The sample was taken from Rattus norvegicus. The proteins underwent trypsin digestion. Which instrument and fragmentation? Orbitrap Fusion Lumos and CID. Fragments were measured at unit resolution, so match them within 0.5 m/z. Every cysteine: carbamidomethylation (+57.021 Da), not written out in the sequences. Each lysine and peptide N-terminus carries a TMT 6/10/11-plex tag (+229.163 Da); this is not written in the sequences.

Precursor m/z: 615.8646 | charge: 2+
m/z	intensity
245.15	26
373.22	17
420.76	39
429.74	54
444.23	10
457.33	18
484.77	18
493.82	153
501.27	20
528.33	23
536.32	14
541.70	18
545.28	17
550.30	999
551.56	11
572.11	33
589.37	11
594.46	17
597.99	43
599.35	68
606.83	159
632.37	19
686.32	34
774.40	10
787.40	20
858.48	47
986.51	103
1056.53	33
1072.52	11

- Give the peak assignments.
  245.15 y2, 373.22 y3, 444.23 y4, 599.35 b4, 606.83 prec-H2O++, 787.40 b6, 858.48 b7, 986.51 b8

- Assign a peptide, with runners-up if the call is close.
  QVAASTAQLL
Match confidence: 99%

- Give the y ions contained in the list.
  y2, y3 and y4.

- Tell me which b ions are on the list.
  b4, b6, b7 and b8.